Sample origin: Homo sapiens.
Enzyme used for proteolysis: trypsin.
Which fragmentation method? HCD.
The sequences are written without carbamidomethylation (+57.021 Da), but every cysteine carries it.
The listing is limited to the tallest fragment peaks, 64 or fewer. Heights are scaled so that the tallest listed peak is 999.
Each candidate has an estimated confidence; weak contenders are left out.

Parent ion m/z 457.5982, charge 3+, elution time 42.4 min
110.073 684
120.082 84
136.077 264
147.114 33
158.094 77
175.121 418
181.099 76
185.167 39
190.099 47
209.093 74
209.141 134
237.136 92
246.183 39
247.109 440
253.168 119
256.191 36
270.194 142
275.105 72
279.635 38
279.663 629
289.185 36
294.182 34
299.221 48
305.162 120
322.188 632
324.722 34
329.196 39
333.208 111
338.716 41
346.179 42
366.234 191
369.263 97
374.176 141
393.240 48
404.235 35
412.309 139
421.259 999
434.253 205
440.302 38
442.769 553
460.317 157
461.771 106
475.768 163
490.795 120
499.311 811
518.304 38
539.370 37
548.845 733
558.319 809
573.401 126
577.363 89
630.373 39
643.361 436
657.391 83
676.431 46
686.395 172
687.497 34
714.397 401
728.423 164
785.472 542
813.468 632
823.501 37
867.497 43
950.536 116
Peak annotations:
175.121 → y1 +R
322.188 → y2 +F
421.259 → y3 +V
558.319 → y4 +H
279.663 → y4 2+
657.391 → y5 +V
329.196 → y5 2+
728.423 → y6 +A
442.769 → y7 2+ +R
499.311 → y8 2+ +I
333.208 → y8 3+
548.845 → y9 2+ +V
366.234 → y9 3+
630.373 → y10 2+ +Y
275.105 → b2 +(pyro)-QY
374.176 → b3 +V
643.361 → b5 +IR
714.397 → b6 +A
813.468 → b7 +V
950.536 → b8 +H
475.768 → b8 2+
158.094 → y1-NH3
305.162 → y2-NH3
404.235 → y3-NH3
867.497 → y7-NH3
434.253 → y7-NH3 2+
490.795 → y8-NH3 2+
247.109 → a2
346.179 → a3
785.472 → a7
209.141 → internal VH-CO
237.136 → internal VH
270.194 → internal IR
369.263 → internal VIR
440.302 → internal VIRA
110.073 → immonium H
120.082 → immonium F
136.077 → immonium Y
Likeliest peptide: (pyro)-QYVIRAVHVFR, probability 0.99
Chemical formula: C65H99N19O14 | Calculated mass: 1369.7619 Da | Intensity explained: 87% | Backbone bonds with an ion: 10 of 10 | Source protein: E3 ubiquitin-protein ligase rififylin (RFFL, Q8WZ73) | Protein positions: 352-362 | Taxon: Homo sapiens | Neutral mass: 1369.773 Da